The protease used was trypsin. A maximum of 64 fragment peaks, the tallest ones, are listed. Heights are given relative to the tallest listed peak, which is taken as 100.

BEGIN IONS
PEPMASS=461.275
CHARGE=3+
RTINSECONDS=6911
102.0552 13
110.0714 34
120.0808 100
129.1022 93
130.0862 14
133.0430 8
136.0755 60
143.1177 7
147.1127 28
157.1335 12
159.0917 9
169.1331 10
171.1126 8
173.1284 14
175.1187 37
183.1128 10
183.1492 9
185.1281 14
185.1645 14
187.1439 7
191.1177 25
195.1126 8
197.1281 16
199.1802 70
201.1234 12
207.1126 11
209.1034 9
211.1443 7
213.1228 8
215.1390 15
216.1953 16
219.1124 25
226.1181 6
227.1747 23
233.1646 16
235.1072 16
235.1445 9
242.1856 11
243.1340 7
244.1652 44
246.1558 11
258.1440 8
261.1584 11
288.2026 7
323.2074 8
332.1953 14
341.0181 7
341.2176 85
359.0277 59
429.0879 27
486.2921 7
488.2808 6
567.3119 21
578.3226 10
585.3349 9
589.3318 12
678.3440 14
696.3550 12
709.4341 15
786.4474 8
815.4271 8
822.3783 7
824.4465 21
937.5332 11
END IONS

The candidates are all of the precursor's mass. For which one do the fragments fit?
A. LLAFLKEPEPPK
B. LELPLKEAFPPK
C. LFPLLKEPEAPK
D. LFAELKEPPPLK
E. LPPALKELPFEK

A
In terms of matched b and y ions, the counts are 10 for A, 6 for B, 3 for C, 3 for D and 2 for E.

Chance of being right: 0.99
Peak assignments: immonium E 102.0552; immonium F 120.0808; y1-H2O 129.1022; y1-NH3 130.0862; y1 147.1127; y3^2 171.1126; a2 199.1802; b2 227.1747; y2 244.1652; y3-H2O 323.2074; LAF internal 332.1953; y3 341.2176; y5 567.3119; y10^2 578.3226; y6-H2O 678.3440; y6 696.3550; y7 824.4465; y8 937.5332